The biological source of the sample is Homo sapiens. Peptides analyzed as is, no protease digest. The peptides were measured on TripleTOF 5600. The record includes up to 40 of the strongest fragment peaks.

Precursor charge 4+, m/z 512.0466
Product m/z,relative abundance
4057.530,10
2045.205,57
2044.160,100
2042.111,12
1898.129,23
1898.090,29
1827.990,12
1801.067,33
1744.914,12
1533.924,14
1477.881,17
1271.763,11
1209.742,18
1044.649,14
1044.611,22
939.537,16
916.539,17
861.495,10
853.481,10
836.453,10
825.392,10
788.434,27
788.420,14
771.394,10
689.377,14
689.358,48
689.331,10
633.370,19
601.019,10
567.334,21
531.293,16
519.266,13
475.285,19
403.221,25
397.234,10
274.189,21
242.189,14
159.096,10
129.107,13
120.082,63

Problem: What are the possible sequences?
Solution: FPTWLKLDKKVSAQEVR - 99%

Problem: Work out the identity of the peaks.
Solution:
  120.08 imm. F
  689.36 y6
  1801.07 y15
  1898.09 y16
  403.22 y3
  1044.61 y9
  274.19 y2
  567.33 y14³⁺
  475.29 y16⁴⁺
  633.37 y16³⁺
  916.54 y8
  531.29 y4
  788.42 y7
  242.19 LK internal
  601.02 y15³⁺
  771.39 y7-NH3